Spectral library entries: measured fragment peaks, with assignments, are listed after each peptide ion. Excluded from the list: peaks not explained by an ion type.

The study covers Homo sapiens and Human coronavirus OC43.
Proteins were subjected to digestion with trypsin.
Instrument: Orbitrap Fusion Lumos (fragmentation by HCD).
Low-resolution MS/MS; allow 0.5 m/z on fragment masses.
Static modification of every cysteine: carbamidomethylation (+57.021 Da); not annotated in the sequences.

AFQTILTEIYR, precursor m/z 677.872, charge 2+
(120.03 29) "Imm-F",(136.08 9) "Imm-Y",(175.14 11) "y1+",(191.19 33) "a2+",(219.17 15) "b2+",(338.17 9) "y2+",
(347.19 10) "b3+",(430.18 21) "b4-H2O+",(448.20 15) "b4+",(451.16 9) "y3+",(543.18 14) "b5-H2O+",(559.86 28) "y9-H2O++",
(580.06 41) "y4+",(668.96 20) "prec-H2O++",(681.24 56) "y5+",(682.35 10) "y5+ iso1",(794.38 100) "y6+",(795.41 21) "y6+ iso1",
(907.43 38) "y7+",(908.53 13) "y7+ iso1",(1008.46 59) "y8+",(1009.49 25) "y8+ iso1",(1136.51 17) "y9+"
Estimated probability: 0.99

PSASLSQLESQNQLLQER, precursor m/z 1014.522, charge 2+
(175.06 30) "y1+",(185.12 28) "b2+",(238.10 51) "b3-H2O+",(256.14 42) "b3+",(304.17 48) "y2+",(325.11 55) "b4-H2O+",
(343.23 71) "b4+",(428.22 31) "a5+",(432.24 62) "y3+",(438.16 42) "b5-H2O+",(545.28 52) "y4+",(658.34 63) "y5+",
(671.21 30) "b7+",(784.32 28) "b8+",(900.34 32) "y7+",(1115.52 98) "y9+",(1244.56 100) "y10+",(1357.68 62) "y11+",
(1485.74 32) "y12+",(1572.84 84) "y13+"
Estimated probability: 0.99

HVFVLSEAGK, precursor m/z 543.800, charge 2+
(120.05 9) "Imm-F",(129.06 19) "y1-H2O+",(147.12 19) "y1+",(204.17 21) "y2+",(209.12 89) "a2+",(237.20 86) "b2+",
(275.23 20) "y3+",(366.21 14) "b3-H2O+",(384.24 11) "b3+",(483.25 14) "b4+",(491.07 22) "y5+",(534.96 20) "prec-H2O++",
(604.28 20) "y6+",(703.31 17) "y7+",(850.39 100) "y8+",(851.51 33) "y8+ iso1",(949.43 25) "y9+",(950.56 8) "y9+ iso1"
Estimated probability: 0.99

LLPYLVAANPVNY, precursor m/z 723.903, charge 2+
(136.03 43) "Imm-Y",(182.12 38) "y1+",(199.26 49) "a2+",(227.27 41) "b2+",(296.14 100) "y2+ or a3+",(487.23 30) "b4+",
(492.21 84) "y4+",(600.23 35) "b5+",(699.32 37) "b6+",(955.42 30) "b9+"
Estimated probability: 0.99

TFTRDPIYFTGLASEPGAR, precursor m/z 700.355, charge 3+
(221.16 19) "a2+",(249.15 15) "b2+",(383.23 17) "y4-NH3+",(400.20 76) "y4+",(401.19 23) "y4+ iso1",(498.02 24) "b8++",
(529.19 16) "y5+",(613.22 15) "b10-NH3++ or b10-H2O++",(616.31 90) "y6+",(617.32 31) "y6+ iso1",(621.89 18) "b10++",(650.63 15) "b11++",
(687.25 100) "y7+",(688.21 41) "y7+ iso1",(691.68 23) "y13++",(800.34 28) "y8+",(803.35 16) "a7+",(831.38 51) "b7+",
(857.44 66) "y9+",(858.58 37) "y9+ iso1",(958.43 30) "y10+",(959.40 23) "y10+ iso1",(994.37 59) "b8+",(995.41 40) "b8+ iso1",
(1141.49 20) "b9+",(1299.60 20) "b11+"
Estimated probability: 0.99